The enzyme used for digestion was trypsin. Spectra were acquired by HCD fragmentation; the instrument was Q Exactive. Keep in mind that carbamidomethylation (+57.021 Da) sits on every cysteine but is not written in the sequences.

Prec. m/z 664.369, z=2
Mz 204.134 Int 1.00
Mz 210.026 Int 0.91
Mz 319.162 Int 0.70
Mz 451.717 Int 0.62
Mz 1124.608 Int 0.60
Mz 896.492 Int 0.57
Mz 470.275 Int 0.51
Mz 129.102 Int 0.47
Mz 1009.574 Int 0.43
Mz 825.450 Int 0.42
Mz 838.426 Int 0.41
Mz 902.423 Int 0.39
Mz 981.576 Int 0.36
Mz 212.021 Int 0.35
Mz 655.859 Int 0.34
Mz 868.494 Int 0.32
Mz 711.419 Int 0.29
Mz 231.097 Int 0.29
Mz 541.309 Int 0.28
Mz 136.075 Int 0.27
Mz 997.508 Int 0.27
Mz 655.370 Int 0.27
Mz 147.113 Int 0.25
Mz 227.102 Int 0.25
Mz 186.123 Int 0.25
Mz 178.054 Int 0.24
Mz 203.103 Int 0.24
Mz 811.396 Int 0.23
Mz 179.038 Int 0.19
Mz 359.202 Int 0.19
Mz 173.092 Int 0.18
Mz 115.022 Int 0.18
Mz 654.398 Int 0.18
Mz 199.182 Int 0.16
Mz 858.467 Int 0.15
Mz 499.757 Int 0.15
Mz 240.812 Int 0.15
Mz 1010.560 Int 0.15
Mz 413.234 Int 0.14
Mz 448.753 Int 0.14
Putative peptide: RVVDALGNAIDGK
Match confidence: near certain
Modified residues: none | Chemical formula: C56H98N18O19 | Theoretical neutral mass: 1326.7256 Da | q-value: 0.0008 | Species: Homo sapiens | Termini: one end was not made by the enzyme
Fragment matches: 129.102 (y1-18), 147.113 (y1), 186.123 (y2-18), 204.134 (y2), 319.162 (y3), 413.234 (b8^2), 448.753 (b9^2), 470.275 (b4), 541.309 (b5), 654.398 (b6), 655.370 (precursor-18^2), 655.859 (precursor-17^2), 711.419 (b7), 825.450 (b8), 858.467 (y9), 868.494 (a9), 896.492 (b9), 1009.574 (b10), 1124.608 (b11)